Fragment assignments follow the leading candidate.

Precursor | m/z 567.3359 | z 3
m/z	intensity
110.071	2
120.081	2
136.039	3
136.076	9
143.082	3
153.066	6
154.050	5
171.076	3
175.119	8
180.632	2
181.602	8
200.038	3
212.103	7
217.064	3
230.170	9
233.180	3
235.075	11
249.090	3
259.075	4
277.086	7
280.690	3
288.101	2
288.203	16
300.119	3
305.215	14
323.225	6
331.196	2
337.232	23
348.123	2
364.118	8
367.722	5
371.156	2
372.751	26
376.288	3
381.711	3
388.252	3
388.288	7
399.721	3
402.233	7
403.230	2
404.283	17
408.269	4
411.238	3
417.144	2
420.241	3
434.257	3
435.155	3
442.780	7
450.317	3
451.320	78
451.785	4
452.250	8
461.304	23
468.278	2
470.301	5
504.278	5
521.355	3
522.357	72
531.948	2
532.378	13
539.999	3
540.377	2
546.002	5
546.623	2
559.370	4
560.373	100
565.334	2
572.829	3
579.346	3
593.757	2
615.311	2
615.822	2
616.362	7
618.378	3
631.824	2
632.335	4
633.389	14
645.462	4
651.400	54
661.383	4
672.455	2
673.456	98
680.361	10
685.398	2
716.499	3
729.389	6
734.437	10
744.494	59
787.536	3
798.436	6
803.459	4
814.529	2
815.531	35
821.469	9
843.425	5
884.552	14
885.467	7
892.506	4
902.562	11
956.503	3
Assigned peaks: internal-AA = 143.082, internal-SM(ox)-H2O = 217.064, internal-SM(ox) = 235.075, internal-M(ox)E-CO = 249.090, internal-M(ox)E-H2O = 259.075, internal-M(ox)E = 277.086, whole tag = 305.215, internal-M(ox)EA = 348.123, internal-SM(ox)E = 364.118, y4-CH4SO++ = 367.722, a1 = 376.288, y4++ = 399.721, b1 = 404.283, internal-ASM(ox)E = 435.155, y1 = 451.320, b2 = 461.304, y2 = 522.357, a3 = 532.378, precursor-CH4SO+++ = 546.002, b3 = 560.373, y3-H2O = 633.389, a4 = 645.462, y3 = 651.400, b4 = 673.456, a5 = 716.499, y4-CH4SO = 734.437, b5 = 744.494, a6 = 787.536, y4 = 798.436, b6 = 815.531, y5-CH4SO = 821.469, b7-H2O = 884.552, y5 = 885.467, y6-CH4SO = 892.506, b7 = 902.562, y6 = 956.503
Candidate sequences: {"(tmtpro)-VGVLAASM(ox)EAK(tmtpro)": 0.99}
Mods: a TMTpro tag on the N-terminus, oxidation on M8 and a TMTpro tag on K11; Molecular formula: C62[13C]14H132N14[15N]4O22S; Monoisotopic mass: 1698.9835 Da; Precursor error: +1.4 ppm; Intensity explained: 70%; Cleavages seen: 10 of 10; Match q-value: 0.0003; Protein: LIM domain and actin-binding protein 1 (Lima1, Q9ERG0); Taxon: Mus musculus; Residues whose order the peaks leave open: none

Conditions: Sample species: Mus musculus. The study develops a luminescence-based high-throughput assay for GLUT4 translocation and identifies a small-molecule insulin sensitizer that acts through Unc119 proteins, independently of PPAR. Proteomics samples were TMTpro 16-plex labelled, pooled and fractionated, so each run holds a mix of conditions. Sample conditions: multiplex: pooled TMTpro-16plex channels of mixed experimental conditions. The digest was prepared with trypsin. The spectra come from Orbitrap Eclipse, and fragmentation was by HCD.